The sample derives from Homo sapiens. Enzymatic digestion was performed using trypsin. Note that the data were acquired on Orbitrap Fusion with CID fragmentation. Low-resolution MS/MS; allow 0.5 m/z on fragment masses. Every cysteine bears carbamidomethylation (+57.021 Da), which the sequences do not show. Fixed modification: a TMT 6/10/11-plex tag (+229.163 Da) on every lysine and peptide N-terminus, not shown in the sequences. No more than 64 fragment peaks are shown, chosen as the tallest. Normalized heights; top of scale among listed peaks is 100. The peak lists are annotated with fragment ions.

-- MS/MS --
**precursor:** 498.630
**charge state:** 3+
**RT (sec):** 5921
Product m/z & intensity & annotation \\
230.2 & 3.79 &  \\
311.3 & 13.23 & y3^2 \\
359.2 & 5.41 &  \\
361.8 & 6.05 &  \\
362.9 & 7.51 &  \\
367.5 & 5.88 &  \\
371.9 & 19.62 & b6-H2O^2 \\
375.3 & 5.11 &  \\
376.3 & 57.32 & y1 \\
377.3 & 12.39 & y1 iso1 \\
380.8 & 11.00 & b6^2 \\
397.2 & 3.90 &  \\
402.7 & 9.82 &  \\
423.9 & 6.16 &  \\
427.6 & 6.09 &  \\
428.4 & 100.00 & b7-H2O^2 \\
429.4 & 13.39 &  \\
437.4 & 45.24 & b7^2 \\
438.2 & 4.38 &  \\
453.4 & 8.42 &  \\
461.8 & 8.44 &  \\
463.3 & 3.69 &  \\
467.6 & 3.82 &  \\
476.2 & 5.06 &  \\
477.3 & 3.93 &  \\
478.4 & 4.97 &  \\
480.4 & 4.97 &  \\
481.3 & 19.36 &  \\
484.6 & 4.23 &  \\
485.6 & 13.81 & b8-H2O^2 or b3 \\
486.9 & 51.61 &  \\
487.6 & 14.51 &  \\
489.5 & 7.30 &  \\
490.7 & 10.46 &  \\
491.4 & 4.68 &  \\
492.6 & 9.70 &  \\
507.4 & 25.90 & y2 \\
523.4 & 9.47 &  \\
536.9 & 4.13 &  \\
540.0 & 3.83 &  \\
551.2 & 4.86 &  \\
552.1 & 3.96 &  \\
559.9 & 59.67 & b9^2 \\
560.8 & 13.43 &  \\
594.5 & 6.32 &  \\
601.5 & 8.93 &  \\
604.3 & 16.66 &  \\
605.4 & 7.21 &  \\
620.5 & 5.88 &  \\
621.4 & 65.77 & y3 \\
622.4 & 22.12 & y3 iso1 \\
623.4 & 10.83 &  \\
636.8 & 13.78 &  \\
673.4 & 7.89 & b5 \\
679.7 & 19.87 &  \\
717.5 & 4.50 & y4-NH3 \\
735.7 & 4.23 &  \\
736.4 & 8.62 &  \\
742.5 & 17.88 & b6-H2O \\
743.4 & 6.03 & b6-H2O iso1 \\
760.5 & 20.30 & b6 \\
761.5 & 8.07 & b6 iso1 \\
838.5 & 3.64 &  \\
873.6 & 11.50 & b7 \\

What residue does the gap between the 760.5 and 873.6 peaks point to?
A difference of 113.1 is observed; it matches leucine or isoleucine (L/I), residue mass 113.1.

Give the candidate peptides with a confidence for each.
ALATSSINMK (prob. 99%)

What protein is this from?
EH domain-binding protein 1 (EHBP1, Q8NDI1), residues 113 to 122.

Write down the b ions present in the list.
b5, b6, b7 and b9.

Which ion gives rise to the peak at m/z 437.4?
m/z 437.4 is assigned as b7^2, that is, the first 7 residues (ALATSSI), charge 2+.

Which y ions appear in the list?
y1, y2 and y3.